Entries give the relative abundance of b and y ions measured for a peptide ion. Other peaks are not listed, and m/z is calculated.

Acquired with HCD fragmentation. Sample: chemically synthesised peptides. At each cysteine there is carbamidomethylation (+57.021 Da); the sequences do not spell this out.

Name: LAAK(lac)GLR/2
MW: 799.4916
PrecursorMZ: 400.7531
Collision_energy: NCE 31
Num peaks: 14
175.119 31 y_1
185.128 44 b_2
256.166 2 b_3
273.174 7 y_4^2
288.203 3 y_2
308.692 15 y_5^2
344.211 14 y_6^2
345.224 35 y_3
456.282 1 b_4
513.303 1 b_5
545.341 22 y_4
616.378 100 y_5
626.387 1 b_6
687.415 69 y_6

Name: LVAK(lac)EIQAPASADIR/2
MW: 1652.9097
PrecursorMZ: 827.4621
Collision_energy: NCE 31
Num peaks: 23
175.119 21 y_1
213.160 36 b_2
284.197 10 b_3
288.203 82 y_2
403.230 7 y_3
474.267 5 y_4
484.313 18 b_4
561.299 5 y_5
613.356 20 b_5
626.351 3 b_12^2
632.336 4 y_6
685.867 1 y_12^2
721.386 1 y_13^2
726.440 8 b_6
729.389 100 y_7
800.426 60 y_8
854.498 5 b_7
925.535 4 b_8
928.485 57 y_9
1041.569 52 y_10
1170.611 40 y_11
1370.727 7 y_12
1441.765 7 y_13

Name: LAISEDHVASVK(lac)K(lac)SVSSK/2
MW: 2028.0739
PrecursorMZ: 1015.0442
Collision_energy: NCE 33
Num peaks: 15
147.113 36 y_1
185.128 32 b_2
234.145 28 y_2
321.177 77 y_3
420.245 23 y_4
507.277 80 y_5
707.393 41 y_6
766.373 62 b_7
865.441 53 b_8
866.442 41 y_15^2
936.479 67 b_9
1122.579 35 b_11
1164.647 100 y_10
1263.715 47 y_11
1322.695 52 b_12

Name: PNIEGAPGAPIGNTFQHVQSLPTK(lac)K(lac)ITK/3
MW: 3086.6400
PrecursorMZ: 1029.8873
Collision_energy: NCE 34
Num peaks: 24
147.113 13 y_1
212.103 100 b_2
248.160 14 y_2
325.187 40 b_3
361.245 9 y_3
454.230 19 b_4
511.251 7 b_5
561.361 21 y_4
582.288 21 b_6
761.477 4 y_5
807.400 7 b_9
862.524 5 y_6
959.577 50 y_7
1036.063 6 y_17^2
1072.661 6 y_8
1141.131 25 y_19^2
1159.693 13 y_9
1176.650 5 y_20^2
1205.160 5 y_21^2
1253.687 60 y_22^2
1287.752 15 y_10
1317.716 8 y_24^2
1386.820 16 y_11
1523.879 9 y_12

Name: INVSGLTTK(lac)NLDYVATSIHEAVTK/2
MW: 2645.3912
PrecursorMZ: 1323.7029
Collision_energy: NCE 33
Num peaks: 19
147.113 25 y_1
228.134 100 b_2
248.160 30 y_2
327.203 25 b_3
418.266 30 y_4
471.256 39 b_5
547.309 19 y_5
584.340 21 b_6
684.367 62 y_6
685.388 39 b_7
797.452 14 y_7
884.484 32 y_8
985.531 36 y_9
986.552 34 b_9
1056.568 64 y_10
1155.637 30 y_11
1318.700 25 y_12
1433.727 28 y_13
1661.875 37 b_15

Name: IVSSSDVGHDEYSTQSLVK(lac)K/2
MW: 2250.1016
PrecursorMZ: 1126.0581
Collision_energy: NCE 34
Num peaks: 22
147.113 16 y_1
213.160 22 b_2
300.192 23 b_3
347.229 100 y_2
446.297 40 y_3
559.381 10 y_4
589.283 15 b_6
646.413 21 y_5
782.386 7 y_13^2
846.871 10 b_16^2
962.552 8 y_8
997.458 14 b_10
1019.982 7 y_18^2
1125.615 9 y_9
1254.658 7 y_10
1289.564 14 b_12
1369.685 12 y_11
1506.743 9 y_12
1563.765 12 y_13
1605.703 7 b_15
1805.819 6 b_17
1904.887 7 b_18

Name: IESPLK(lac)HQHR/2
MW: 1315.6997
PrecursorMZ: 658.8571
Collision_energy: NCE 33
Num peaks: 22
175.119 24 y_1
243.134 36 b_2
312.178 21 y_2
330.166 10 b_3
389.209 10 y_5^2
427.219 3 b_4
440.236 25 y_3
445.751 9 y_6^2
494.278 90 y_7^2
537.794 100 y_8^2
540.303 2 b_5
577.295 62 y_4
602.315 17 y_9^2
740.419 3 b_6
777.411 40 y_5
877.478 4 b_7
890.495 19 y_6
987.548 59 y_7
1005.536 5 b_8
1074.580 53 y_8
1142.595 3 b_9
1203.623 11 y_9

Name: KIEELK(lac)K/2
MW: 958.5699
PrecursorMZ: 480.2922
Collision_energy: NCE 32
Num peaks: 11
147.113 76 y_1
242.186 20 b_2
347.229 54 y_2
371.229 18 b_3
460.313 24 y_3
500.271 6 b_4
589.356 38 y_4
613.356 17 b_5
718.398 100 y_5
813.472 21 b_6
831.482 90 y_6